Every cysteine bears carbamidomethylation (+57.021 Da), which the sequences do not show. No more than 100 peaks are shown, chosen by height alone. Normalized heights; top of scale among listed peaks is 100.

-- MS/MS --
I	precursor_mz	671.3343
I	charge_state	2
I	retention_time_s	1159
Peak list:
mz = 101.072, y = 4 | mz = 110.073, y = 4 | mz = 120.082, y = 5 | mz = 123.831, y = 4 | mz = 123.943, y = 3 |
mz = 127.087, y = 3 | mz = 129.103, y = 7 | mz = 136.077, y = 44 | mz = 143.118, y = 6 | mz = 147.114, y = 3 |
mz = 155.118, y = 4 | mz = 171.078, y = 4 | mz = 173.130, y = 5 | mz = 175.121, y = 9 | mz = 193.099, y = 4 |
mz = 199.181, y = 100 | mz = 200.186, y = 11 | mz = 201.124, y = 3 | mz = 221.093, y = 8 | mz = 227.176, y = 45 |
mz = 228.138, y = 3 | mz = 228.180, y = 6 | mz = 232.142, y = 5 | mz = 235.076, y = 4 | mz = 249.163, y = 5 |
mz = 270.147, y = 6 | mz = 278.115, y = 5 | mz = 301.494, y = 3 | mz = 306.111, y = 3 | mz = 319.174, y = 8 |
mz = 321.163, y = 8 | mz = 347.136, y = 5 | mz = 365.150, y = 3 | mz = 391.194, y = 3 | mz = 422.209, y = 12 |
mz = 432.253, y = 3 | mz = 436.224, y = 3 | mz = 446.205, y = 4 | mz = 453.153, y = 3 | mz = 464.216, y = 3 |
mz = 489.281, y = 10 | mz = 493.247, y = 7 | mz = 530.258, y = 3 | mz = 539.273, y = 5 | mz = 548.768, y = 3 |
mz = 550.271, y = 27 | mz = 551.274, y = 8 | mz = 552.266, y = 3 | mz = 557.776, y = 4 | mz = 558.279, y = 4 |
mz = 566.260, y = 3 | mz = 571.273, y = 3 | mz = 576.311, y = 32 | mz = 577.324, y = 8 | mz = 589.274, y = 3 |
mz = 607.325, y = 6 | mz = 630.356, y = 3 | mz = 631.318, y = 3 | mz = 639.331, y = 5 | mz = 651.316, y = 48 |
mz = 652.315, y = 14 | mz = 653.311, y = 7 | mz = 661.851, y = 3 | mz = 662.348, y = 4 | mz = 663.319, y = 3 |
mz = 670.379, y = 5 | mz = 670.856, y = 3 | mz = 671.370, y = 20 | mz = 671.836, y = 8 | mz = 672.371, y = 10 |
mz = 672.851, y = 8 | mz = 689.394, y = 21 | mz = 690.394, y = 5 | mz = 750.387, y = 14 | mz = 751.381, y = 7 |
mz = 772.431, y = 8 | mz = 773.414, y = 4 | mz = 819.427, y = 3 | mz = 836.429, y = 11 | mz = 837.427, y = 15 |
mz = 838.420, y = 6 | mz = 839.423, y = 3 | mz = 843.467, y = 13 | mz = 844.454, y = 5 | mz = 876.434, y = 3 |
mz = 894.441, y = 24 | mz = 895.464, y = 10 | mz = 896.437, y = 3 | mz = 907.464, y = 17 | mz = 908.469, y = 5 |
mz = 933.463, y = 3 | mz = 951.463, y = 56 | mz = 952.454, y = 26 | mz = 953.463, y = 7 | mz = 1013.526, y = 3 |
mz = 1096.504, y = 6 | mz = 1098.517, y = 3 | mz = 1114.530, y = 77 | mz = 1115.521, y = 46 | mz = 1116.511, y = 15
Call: LSSM(ox)AM(ox)ISGLSGR (good, 90%)
Modified residues: oxidation on M4 and oxidation on M6
Precursor mass error: +8.4 ppm
Intensity explained: 16%
From protein: Myosin light chain kinase, smooth muscle (MYLK, Q15746)
Species: Homo sapiens
Precursor neutral mass: 1340.654 Da
Annotation:
m/z 576.311: y(6)
m/z 689.394: y(7)
m/z 907.464: y(9)
m/z 843.467: y(9)-CH4SO
m/z 836.429: y(8)
m/z 489.281: y(5)
m/z 175.121: y(1)
m/z 319.174: y(3)
m/z 772.431: y(8)-CH4SO
m/z 270.147: b(3)-H2O
m/z 908.469: y(9)+i
m/z 173.130: a(2)
m/z 639.331: precursor-CH4SO^2
m/z 539.273: y(11)-CH4SO^2
m/z 232.142: y(2)
m/z 690.394: y(7)+i
m/z 571.273: y(11)^2
m/z 201.124: b(2)
m/z 432.253: y(4)

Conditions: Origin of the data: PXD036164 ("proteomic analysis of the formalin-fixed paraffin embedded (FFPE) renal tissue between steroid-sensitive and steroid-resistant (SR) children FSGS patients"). Taxon: Homo sapiens. Sample details: material: kidney biopsy, formalin-fixed paraffin-embedded; clinical group: focal segmental glomerulosclerosis (children). Digestion enzyme: trypsin. Acquisition: HCD on Q Exactive HF.